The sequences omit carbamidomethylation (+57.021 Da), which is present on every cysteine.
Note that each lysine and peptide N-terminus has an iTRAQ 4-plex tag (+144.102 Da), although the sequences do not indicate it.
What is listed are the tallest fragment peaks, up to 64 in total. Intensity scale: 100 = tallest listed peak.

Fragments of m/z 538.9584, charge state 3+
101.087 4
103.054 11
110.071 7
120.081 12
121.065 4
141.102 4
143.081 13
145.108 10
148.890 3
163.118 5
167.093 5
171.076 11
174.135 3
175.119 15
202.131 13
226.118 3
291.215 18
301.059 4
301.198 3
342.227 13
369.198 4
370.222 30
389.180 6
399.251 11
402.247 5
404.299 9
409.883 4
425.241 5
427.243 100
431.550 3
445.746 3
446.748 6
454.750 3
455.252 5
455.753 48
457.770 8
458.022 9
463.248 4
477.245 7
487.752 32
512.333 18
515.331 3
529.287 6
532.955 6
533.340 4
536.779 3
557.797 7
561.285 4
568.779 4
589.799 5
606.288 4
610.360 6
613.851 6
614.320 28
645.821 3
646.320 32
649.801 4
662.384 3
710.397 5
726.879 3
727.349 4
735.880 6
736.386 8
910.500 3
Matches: {"EDKYEEEIK": "90%"}
Calculated monoisotopic mass: 1613.8514 Da
Error: +1.2 ppm
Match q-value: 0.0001
Observed mass: 1613.853 Da
Order taken from the database: E1-D2, K3-E5
Annotated peaks: {"y1": 291.22, "y2": 404.30, "y3": 533.34, "y4": 662.38, "y7 2+": 613.85, "b2": 389.18, "b5 2+": 477.25, "b7 2+": 606.29, "y3-H2O": 515.33, "precursor-H2O 3+": 532.96, "intact tag": 145.11}

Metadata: Sample origin: Homo sapiens. The sample: material: brain vessel tissue; groups in itraq mix: control and three intracranial aneurysm subgroups (pooled). The digest was prepared with trypsin. These are HCD spectra acquired on LTQ Orbitrap.